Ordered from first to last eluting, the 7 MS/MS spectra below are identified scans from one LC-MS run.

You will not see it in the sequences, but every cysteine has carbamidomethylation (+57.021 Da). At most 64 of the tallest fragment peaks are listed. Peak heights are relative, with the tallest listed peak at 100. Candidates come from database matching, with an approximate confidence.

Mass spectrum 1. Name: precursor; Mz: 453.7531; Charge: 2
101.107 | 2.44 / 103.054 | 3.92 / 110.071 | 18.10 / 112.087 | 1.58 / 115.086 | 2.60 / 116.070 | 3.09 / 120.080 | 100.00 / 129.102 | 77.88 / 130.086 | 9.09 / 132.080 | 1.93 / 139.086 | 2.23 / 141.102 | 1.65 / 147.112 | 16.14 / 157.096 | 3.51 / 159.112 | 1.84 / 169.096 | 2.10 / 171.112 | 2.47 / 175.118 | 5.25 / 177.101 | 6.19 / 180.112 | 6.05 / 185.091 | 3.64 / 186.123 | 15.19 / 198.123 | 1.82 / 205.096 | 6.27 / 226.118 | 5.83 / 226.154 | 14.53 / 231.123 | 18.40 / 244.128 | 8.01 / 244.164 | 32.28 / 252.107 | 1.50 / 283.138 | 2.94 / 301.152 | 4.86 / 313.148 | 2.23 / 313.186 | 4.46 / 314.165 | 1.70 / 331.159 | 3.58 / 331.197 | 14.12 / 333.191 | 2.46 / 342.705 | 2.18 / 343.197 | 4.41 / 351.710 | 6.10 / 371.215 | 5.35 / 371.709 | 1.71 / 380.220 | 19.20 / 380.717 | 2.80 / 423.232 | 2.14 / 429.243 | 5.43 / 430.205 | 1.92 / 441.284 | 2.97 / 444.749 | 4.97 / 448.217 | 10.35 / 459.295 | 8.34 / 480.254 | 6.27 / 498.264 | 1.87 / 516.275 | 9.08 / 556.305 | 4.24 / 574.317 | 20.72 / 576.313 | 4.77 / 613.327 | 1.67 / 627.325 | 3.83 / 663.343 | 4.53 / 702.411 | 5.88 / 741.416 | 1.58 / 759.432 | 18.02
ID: FGKDKSPK
P(correct): 99%
Next best: -
Molecular formula: C41H67N11O12
Monoisotopic mass: 905.4971 Da
Explained intensity: 80%
Cleavages seen: 7 of 7
Taxon: Homo sapiens
Residues whose order the peaks leave open: none
Assignments:
m/z 147.112: y1
m/z 244.164: y2
m/z 331.197: y3
m/z 459.295: y4
m/z 574.317: y5
m/z 702.411: y6
m/z 351.710: y6^2
m/z 759.432: y7
m/z 380.220: y7^2
m/z 205.096: b2
m/z 333.191: b3
m/z 448.217: b4
m/z 576.313: b5
m/z 663.343: b6
m/z 129.102: y1-H2O
m/z 130.086: y1-NH3
m/z 226.154: y2-H2O
m/z 313.186: y3-H2O
m/z 441.284: y4-H2O
m/z 556.305: y5-H2O
m/z 342.705: y6-H2O^2
m/z 343.197: y6-NH3^2
m/z 741.416: y7-H2O
m/z 371.215: y7-H2O^2
m/z 371.709: y7-NH3^2
m/z 430.205: b4-H2O
m/z 177.101: a2
m/z 444.749: parent-H2O^2
m/z 157.096: internal SP-CO
m/z 185.091: internal SP
m/z 186.123: internal GK
m/z 244.128: internal KD
m/z 301.152: internal GKD
m/z 313.148: internal DKS-H2O
m/z 331.159: internal DKS
m/z 429.243: internal GKDK
m/z 101.107: Imm-K
m/z 120.080: Imm-F

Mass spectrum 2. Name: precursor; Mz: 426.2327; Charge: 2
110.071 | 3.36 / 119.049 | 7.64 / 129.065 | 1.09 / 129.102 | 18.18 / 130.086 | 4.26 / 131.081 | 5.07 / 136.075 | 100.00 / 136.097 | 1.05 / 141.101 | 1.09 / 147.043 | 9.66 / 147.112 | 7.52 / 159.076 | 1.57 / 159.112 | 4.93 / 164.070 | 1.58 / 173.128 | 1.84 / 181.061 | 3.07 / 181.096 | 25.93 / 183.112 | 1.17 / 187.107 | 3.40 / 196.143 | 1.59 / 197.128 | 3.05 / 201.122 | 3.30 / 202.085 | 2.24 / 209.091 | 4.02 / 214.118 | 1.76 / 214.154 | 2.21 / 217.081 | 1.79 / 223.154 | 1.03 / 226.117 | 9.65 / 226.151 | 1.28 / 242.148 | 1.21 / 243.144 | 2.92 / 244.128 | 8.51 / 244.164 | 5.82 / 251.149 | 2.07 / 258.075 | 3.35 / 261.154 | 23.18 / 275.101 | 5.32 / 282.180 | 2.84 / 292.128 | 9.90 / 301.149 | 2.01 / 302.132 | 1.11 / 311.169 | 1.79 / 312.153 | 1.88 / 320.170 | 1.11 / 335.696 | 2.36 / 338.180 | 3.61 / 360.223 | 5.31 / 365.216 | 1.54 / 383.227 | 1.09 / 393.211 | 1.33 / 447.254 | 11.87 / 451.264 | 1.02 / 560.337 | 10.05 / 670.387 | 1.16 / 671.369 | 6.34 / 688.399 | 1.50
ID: YQISVNK
P(correct): 99%
Next best: -
Molecular formula: C38H62N10O12
Monoisotopic mass: 850.4549 Da
Explained intensity: 68%
Cleavages seen: 6 of 6
Taxon: Homo sapiens
Residues whose order the peaks leave open: none
Assignments:
m/z 147.112: y1
m/z 261.154: y2
m/z 360.223: y3
m/z 447.254: y4
m/z 560.337: y5
m/z 688.399: y6
m/z 292.128: b2
m/z 129.102: y1-H2O
m/z 130.086: y1-NH3
m/z 243.144: y2-H2O
m/z 244.128: y2-NH3
m/z 670.387: y6-H2O
m/z 671.369: y6-NH3
m/z 335.696: y6-H2O^2
m/z 275.101: b2-NH3
m/z 159.112: internal SV-CO
m/z 173.128: internal IS-CO
m/z 183.112: internal IS-H2O
m/z 187.107: internal SV
m/z 201.122: internal IS
m/z 214.118: internal VN
m/z 214.154: internal QI-CO
m/z 242.148: internal QI
m/z 301.149: internal SVN
m/z 136.075: Imm-Y

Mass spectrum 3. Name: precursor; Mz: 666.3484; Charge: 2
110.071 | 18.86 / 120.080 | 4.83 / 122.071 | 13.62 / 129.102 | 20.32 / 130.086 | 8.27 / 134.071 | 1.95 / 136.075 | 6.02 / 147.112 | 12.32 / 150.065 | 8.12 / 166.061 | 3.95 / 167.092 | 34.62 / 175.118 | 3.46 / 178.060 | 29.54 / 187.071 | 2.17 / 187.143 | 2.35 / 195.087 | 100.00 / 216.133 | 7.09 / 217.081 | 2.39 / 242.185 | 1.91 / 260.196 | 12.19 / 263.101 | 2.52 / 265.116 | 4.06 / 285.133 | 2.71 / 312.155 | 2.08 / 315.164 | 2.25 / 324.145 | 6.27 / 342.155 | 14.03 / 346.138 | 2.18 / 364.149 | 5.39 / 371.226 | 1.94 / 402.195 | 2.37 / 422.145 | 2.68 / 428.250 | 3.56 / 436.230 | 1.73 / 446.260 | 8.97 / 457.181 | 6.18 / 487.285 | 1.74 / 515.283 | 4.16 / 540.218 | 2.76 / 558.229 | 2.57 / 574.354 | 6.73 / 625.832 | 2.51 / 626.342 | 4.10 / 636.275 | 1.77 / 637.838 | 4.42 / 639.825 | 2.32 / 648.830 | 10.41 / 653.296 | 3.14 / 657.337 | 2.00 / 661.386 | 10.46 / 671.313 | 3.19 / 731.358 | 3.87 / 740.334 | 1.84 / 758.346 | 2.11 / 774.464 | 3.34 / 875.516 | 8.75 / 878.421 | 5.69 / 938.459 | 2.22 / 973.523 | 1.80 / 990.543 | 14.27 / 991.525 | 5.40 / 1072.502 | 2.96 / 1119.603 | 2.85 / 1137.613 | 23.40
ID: GHFDTLSKGELK
P(correct): 99%
Next best: -
Molecular formula: C59H94N16O19
Monoisotopic mass: 1330.6881 Da
Explained intensity: 75%
Cleavages seen: 10 of 11
Taxon: Homo sapiens
Residues whose order the peaks leave open: G9-E10
Assignments:
m/z 147.112: y1
m/z 260.196: y2
m/z 446.260: y4
m/z 574.354: y5
m/z 661.386: y6
m/z 774.464: y7
m/z 875.516: y8
m/z 990.543: y9
m/z 1137.613: y10
m/z 637.838: y11^2
m/z 195.087: b2
m/z 342.155: b3
m/z 457.181: b4
m/z 558.229: b5
m/z 671.313: b6
m/z 758.346: b7
m/z 1072.502: b10
m/z 129.102: y1-H2O
m/z 130.086: y1-NH3
m/z 242.185: y2-H2O
m/z 371.226: y3-H2O
m/z 428.250: y4-H2O
m/z 973.523: y9-NH3
m/z 1119.603: y10-H2O
m/z 324.145: b3-H2O
m/z 540.218: b5-H2O
m/z 653.296: b6-H2O
m/z 740.334: b7-H2O
m/z 167.092: a2
m/z 657.337: parent-H2O^2
m/z 187.071: internal GE
m/z 216.133: internal SK
m/z 217.081: internal DT
m/z 263.101: internal FD
m/z 285.133: internal HF
m/z 315.164: internal KGE
m/z 346.138: internal FDT-H2O
m/z 364.149: internal FDT
m/z 402.195: internal SKGE
m/z 110.071: Imm-H
m/z 120.080: Imm-F

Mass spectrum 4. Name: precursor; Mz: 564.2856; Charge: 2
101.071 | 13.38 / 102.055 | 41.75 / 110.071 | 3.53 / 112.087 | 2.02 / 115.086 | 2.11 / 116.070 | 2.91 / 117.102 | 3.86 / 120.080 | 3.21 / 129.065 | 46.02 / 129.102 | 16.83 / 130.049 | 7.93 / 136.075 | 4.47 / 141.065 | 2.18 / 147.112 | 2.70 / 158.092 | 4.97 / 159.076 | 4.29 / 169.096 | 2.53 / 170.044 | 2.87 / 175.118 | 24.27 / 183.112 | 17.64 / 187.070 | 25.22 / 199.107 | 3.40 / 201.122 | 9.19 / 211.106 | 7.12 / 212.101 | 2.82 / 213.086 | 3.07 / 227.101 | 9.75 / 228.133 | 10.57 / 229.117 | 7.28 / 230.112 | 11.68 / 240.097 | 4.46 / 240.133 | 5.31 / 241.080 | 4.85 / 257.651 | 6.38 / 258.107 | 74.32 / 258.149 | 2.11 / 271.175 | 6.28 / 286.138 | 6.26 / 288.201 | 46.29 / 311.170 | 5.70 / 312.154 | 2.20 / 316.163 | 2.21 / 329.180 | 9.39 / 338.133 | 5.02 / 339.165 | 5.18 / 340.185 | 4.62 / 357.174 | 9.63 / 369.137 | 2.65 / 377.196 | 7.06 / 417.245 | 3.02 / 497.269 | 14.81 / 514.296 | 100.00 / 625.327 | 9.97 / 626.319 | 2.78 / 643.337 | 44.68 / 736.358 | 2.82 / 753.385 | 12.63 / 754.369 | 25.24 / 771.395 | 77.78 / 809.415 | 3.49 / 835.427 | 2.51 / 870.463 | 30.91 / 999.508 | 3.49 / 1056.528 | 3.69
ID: AGEVQEPELR
P(correct): 99%
Next best: -
Molecular formula: C47H78N14O18
Monoisotopic mass: 1126.5619 Da
Explained intensity: 85%
Cleavages seen: 9 of 9
Taxon: Homo sapiens
Residues whose order the peaks leave open: none
Assignments:
m/z 175.118: y1
m/z 288.201: y2
m/z 417.245: y3
m/z 514.296: y4
m/z 643.337: y5
m/z 771.395: y6
m/z 870.463: y7
m/z 999.508: y8
m/z 1056.528: y9
m/z 129.065: b2
m/z 258.107: b3
m/z 357.174: b4
m/z 158.092: y1-NH3
m/z 271.175: y2-NH3
m/z 497.269: y4-NH3
m/z 625.327: y5-H2O
m/z 753.385: y6-H2O
m/z 754.369: y6-NH3
m/z 377.196: y6-H2O^2
m/z 240.097: b3-H2O
m/z 339.165: b4-H2O
m/z 101.071: a2
m/z 230.112: a3
m/z 329.180: a4
m/z 159.076: internal GE-CO
m/z 187.070: internal GE
m/z 199.107: internal EP-CO
m/z 201.122: internal EV-CO
m/z 211.106: internal EV-H2O
m/z 227.101: internal EP
m/z 228.133: internal VQ
m/z 229.117: internal EV
m/z 286.138: internal GEV
m/z 340.185: internal PEL
m/z 102.055: Imm-E
m/z 112.087: Imm-R-NH3

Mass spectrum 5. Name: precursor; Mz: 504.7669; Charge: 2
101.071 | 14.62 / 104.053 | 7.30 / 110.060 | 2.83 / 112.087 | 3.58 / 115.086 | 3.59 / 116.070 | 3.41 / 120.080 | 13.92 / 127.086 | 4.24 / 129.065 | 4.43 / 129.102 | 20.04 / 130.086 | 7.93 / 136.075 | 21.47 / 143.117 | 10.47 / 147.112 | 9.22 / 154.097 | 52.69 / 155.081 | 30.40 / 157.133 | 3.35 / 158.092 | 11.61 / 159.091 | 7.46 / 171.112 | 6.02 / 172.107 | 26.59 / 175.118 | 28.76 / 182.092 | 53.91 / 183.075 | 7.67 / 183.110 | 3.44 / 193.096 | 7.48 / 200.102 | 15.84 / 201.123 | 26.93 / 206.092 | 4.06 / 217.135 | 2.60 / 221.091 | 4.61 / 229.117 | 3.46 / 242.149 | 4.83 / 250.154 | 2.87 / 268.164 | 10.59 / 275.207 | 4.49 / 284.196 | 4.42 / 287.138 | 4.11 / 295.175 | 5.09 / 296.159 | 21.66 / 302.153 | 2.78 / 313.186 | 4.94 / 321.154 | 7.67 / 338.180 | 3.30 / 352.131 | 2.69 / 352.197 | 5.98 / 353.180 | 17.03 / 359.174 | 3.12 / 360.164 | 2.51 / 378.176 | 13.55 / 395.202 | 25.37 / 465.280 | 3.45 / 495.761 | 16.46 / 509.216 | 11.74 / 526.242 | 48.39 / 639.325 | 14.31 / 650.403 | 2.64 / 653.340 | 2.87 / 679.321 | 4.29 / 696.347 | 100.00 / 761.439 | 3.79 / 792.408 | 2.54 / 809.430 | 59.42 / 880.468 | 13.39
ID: QAIGLMGYR
P(correct): 99%
Next best: -
Molecular formula: C44H73N13O12S
Monoisotopic mass: 1007.5222 Da
Explained intensity: 72%
Cleavages seen: 8 of 8
Taxon: Homo sapiens
Residues whose order the peaks leave open: none
Assignments:
m/z 175.118: y1
m/z 338.180: y2
m/z 395.202: y3
m/z 526.242: y4
m/z 639.325: y5
m/z 696.347: y6
m/z 809.430: y7
m/z 880.468: y8
m/z 200.102: b2
m/z 313.186: b3
m/z 158.092: y1-NH3
m/z 321.154: y2-NH3
m/z 378.176: y3-NH3
m/z 509.216: y4-NH3
m/z 679.321: y6-NH3
m/z 792.408: y7-NH3
m/z 182.092: b2-H2O
m/z 183.075: b2-NH3
m/z 295.175: b3-H2O
m/z 296.159: b3-NH3
m/z 352.197: b4-H2O
m/z 353.180: b4-NH3
m/z 465.280: b5-H2O
m/z 653.340: b7-H2O
m/z 101.071: a1
m/z 172.107: a2
m/z 495.761: parent-H2O^2
m/z 143.117: internal IG-CO
m/z 171.112: internal IG
m/z 193.096: internal GY-CO
m/z 221.091: internal GY
m/z 242.149: internal AIG
m/z 284.196: internal IGL
m/z 302.153: internal GLM
m/z 352.131: internal MGY
m/z 359.174: internal GLMG
m/z 104.053: Imm-M
m/z 112.087: Imm-R-NH3
m/z 136.075: Imm-Y

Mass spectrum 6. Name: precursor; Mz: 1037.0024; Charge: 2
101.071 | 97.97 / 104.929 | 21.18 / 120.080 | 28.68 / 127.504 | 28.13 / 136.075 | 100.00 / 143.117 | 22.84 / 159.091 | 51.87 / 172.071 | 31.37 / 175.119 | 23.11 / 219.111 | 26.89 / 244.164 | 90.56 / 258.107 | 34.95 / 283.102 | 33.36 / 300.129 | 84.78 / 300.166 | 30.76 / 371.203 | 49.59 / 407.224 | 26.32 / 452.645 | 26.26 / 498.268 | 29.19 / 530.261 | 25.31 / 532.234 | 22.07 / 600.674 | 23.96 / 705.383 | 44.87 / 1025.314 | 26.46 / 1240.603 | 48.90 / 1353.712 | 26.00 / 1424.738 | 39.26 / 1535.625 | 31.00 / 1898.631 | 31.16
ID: GNQYWALSGYDILQGYPK
P(correct): 90%
Next best: -
Molecular formula: C97H137N23O28
Monoisotopic mass: 2072.0003 Da
Explained intensity: 63%
Cleavages seen: 8 of 17
Taxon: Homo sapiens
Residues whose order the peaks leave open: G1-N2, Y4-W5, S8-I12, L13-G15, P17-K18
Assignments:
m/z 244.164: y2
m/z 407.224: y3
m/z 705.383: y6
m/z 1240.603: y11
m/z 1353.712: y12
m/z 1424.738: y13
m/z 172.071: b2
m/z 300.129: b3
m/z 283.102: b3-NH3
m/z 371.203: internal WAL
m/z 101.071: Imm-Q
m/z 136.075: Imm-Y
m/z 159.091: Imm-W

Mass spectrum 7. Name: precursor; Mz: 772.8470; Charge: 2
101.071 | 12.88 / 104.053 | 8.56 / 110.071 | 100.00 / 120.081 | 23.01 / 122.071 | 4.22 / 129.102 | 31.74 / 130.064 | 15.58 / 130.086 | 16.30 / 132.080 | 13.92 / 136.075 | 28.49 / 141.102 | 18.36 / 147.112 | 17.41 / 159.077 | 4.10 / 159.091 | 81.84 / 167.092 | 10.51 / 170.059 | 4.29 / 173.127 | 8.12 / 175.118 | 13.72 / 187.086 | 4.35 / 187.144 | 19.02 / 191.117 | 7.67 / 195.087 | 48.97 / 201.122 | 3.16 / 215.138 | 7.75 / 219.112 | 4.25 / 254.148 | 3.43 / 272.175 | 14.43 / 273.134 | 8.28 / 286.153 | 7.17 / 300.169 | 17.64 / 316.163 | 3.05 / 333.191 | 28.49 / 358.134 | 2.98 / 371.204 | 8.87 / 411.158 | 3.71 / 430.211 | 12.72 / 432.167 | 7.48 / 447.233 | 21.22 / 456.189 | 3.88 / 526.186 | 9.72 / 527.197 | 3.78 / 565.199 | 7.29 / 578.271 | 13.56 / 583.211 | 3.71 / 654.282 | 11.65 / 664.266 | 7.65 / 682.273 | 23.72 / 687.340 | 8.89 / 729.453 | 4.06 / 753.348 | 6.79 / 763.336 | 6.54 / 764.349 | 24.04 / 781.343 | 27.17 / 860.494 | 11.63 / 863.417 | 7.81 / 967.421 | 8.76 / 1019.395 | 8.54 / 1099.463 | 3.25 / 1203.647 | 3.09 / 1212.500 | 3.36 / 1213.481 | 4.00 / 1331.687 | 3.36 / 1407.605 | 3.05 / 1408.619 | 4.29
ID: HGTDDGVVWMNWK
P(correct): 99%
Next best: -
Molecular formula: C69H97N19O20S
Monoisotopic mass: 1543.6878 Da
Explained intensity: 64%
Cleavages seen: 10 of 12
Taxon: Homo sapiens
Residues whose order the peaks leave open: H1-G2, T3-D4
Assignments:
m/z 147.112: y1
m/z 333.191: y2
m/z 447.233: y3
m/z 578.271: y4
m/z 764.349: y5
m/z 863.417: y6
m/z 195.087: b2
m/z 411.158: b4
m/z 526.186: b5
m/z 583.211: b6
m/z 682.273: b7
m/z 781.343: b8
m/z 967.421: b9
m/z 1212.500: b11
m/z 129.102: y1-H2O
m/z 130.086: y1-NH3
m/z 316.163: y2-NH3
m/z 430.211: y3-NH3
m/z 565.199: b6-H2O
m/z 664.266: b7-H2O
m/z 763.336: b8-H2O
m/z 167.092: a2
m/z 654.282: a7
m/z 753.348: a8
m/z 286.153: internal VW
m/z 432.167: internal WMN
m/z 104.053: Imm-M
m/z 110.071: Imm-H
m/z 159.091: Imm-W

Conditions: Organisms in this study: Mycobacterium tuberculosis and Homo sapiens. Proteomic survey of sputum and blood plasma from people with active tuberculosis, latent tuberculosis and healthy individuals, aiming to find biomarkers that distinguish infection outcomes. Digestion of the proteins employed trypsin. The instrument in this experiment was Q Exactive; ions were fragmented by HCD.